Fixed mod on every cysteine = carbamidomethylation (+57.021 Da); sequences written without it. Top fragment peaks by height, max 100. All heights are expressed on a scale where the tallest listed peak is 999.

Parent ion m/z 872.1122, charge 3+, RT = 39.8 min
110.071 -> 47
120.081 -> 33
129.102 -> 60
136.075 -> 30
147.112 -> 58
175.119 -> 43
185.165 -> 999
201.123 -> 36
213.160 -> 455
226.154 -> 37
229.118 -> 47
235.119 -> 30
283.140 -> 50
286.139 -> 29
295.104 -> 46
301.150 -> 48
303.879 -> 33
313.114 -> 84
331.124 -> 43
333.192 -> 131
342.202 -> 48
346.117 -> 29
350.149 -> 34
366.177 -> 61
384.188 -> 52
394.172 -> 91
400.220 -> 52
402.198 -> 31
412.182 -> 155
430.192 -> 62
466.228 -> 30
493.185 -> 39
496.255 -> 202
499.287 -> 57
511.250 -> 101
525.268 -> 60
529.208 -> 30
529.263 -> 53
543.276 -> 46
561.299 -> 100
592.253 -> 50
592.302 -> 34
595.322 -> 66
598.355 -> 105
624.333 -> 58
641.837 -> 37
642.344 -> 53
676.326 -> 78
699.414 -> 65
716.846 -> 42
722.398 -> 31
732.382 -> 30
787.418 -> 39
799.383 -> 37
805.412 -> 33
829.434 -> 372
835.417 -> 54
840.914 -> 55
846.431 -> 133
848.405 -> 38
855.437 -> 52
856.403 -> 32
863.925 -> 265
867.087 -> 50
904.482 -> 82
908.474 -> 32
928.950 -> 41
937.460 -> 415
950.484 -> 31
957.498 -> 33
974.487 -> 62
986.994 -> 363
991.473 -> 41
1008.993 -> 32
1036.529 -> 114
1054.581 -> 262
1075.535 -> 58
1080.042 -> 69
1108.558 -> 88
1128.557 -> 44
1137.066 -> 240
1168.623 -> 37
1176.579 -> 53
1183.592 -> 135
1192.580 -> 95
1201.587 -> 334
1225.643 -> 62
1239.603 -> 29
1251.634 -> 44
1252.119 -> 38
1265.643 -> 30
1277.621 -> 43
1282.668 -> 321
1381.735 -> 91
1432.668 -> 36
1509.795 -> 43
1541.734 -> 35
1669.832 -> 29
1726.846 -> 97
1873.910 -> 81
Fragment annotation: 147.11 [y1 +K], 333.19 [y2 +W], 496.26 [y3 +Y], 595.32 [y4 +V], 732.38 [y5 +H], 829.43 [y6 +P], 1054.58 [y8 +PK], 1168.62 [y9 +N], 1225.64 [y10 +G], 1282.67 [y11 +G], 641.84 [y11++], 1381.74 [y12 +V], 1509.80 [y13 +Q], 1669.83 [y14 +C], 835.42 [y14++], 1726.85 [y15 +G], 863.93 [y15++], 1873.91 [y16 +F], 937.46 [y16++], 986.99 [y17++ +V], 1036.53 [y18++ +V], 1080.04 [y19++ +S], 1108.56 [y20++ +G], 1137.07 [y21++ +G], 1201.59 [y22++ +E], 213.16 [b2 +LV], 342.20 [b3 +E], 543.28 [b6 +GGS], 642.34 [b7 +V], 129.10 [y1-H2O], 1265.64 [y11-NH3], 928.95 [y16-NH3++], 1128.56 [y21-NH3++], 1192.58 [y22-H2O++], 525.27 [b6-H2O], 624.33 [b7-H2O], 185.17 [a2], 201.12 [int VE-CO], 226.15 [int PK], 229.12 [int VE], 235.12 [int PH], 286.14 [int VEG], 301.15 [int GGSV], 331.12 [int EGGS], 346.12 [int GCQ], 350.15 [int YW], 493.19 [int FGCQ], 722.40 [int PKPHVY], 110.07 [imm H], 120.08 [imm F], 136.08 [imm Y]
Best hit: LVEGGSVVFGCQVGGNPKPHVYWK, 0.99
Formula: C120H180N32O32S
Mass error: -0.6 ppm
Explained intensity: 70%
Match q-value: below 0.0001
Order not shown by the fragments: L1-V2, P17-K18

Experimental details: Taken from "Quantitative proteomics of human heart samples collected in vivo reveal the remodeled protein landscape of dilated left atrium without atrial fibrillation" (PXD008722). Taxonomy: Homo sapiens. Sample conditions: material: right atrium biopsy; clinical group: mitral valve regurgitation; fraction: 6. The proteins had been digested by trypsin. The instrument was Q Exactive, and the fragmentation method was HCD.